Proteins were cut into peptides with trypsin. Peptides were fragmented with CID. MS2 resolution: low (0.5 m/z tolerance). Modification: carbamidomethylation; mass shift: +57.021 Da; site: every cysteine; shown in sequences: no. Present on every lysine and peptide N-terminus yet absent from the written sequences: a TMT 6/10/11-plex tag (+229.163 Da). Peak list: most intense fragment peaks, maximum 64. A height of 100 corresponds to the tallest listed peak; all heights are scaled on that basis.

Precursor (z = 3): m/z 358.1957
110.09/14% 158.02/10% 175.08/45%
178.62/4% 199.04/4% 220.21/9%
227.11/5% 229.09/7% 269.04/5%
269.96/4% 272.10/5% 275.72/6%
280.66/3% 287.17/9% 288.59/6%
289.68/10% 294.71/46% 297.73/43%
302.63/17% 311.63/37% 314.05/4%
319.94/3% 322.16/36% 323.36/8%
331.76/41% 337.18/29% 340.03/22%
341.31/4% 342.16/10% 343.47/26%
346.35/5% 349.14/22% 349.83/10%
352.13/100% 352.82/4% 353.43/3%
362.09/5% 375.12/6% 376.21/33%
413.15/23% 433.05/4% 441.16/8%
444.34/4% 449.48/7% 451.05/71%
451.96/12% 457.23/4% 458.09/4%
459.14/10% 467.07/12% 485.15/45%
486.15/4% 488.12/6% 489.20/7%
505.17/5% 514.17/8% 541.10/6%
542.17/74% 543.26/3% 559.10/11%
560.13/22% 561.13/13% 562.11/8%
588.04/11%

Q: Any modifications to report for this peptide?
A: Nope.

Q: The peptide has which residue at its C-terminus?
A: It is arginine (R).

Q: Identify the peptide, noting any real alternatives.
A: GPTHEFR
Posterior probability: 95%
Could also be: none

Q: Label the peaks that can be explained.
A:
110.09: imm H
158.02: y(1)-NH3
175.08: y(1)
287.17: b(1)
294.71: y(4)++
302.63: b(4)-H2O++
311.63: b(4)++
322.16: y(2)
352.13: parent-H2O+++
376.21: b(5)++
451.05: y(3)
451.96: y(3) M+1
457.23: a(3)
467.07: b(3)-H2O
485.15: b(3)
486.15: b(3) M+1
588.04: y(4)

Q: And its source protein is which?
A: Alpha-2-macroglobulin-P (A2m, Q6GQT1), residues 115 to 121.

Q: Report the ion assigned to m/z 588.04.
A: At m/z 588.04 the ion is y(4), which denotes the last 4 residues (HEFR), charge 1+.